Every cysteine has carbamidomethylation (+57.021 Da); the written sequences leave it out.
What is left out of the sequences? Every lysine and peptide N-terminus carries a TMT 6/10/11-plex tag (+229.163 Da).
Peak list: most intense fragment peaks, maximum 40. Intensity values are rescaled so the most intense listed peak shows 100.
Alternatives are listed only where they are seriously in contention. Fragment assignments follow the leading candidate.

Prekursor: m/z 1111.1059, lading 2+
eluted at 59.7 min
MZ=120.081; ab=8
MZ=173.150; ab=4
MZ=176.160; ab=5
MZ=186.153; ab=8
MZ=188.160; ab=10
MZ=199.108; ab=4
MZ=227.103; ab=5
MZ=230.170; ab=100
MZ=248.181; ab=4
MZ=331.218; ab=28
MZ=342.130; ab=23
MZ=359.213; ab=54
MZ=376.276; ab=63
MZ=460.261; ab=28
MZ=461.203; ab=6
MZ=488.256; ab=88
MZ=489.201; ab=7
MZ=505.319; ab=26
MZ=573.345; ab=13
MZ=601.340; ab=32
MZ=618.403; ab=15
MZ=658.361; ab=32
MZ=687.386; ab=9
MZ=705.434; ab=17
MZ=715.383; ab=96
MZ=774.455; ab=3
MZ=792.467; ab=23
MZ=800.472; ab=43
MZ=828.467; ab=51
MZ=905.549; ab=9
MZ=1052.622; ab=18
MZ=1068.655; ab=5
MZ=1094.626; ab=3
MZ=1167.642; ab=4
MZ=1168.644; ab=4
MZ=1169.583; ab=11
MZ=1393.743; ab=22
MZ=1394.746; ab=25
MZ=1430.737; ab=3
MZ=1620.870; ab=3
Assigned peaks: 120.081 immonium F, 199.108 internal-PE-CO, 227.103 internal-PE, 230.170 intact tag, 331.218 a1, 342.130 internal-PED, 359.213 b1, 376.276 y1, 460.261 a2, 488.256 b2, 489.201 internal-PEDF, 505.319 y2, 573.345 a3, 601.340 b3, 618.403 y3, 658.361 b4, 687.386 a5, 705.434 y4, 715.383 b5, 774.455 y5-H2O, 792.467 y5, 800.472 a6, 828.467 b6, 905.549 y6, 1052.622 y7, 1167.642 y8, 1168.644 y8 13C, 1169.583 b9, 1393.743 y10, 1394.746 y10 13C, 1620.870 y13
Sequence: EELGGLPEDFLSSLEK
Certainty: very high, 99%
Molecular formula: C94[13C]8H163N19[15N]2O33
Share of listed intensity explained: 95%
Bond coverage: 14 of 15
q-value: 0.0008
Protein match: Thimet oligopeptidase (Thop1, Q8C1A5)
Protein positions: 194-209
Neutral mass: 2220.197 Da
Order not fixed by the main ion series: P7-E8

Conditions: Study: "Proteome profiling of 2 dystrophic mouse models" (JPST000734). The sample was sourced from Mus musculus. Sample details: strain: C57BL/6 background; material: tibialis anterior muscle; health: mixed: healthy and Duchenne muscular dystrophy models; time: 80 weeks of age; multiplexed genotypes: wild type, mdx, mdx52 (3 mice each); fraction: IEF fraction 10. The protein sample was treated with trypsin for digestion. Mass spectrometer Q Exactive, fragmentation HCD.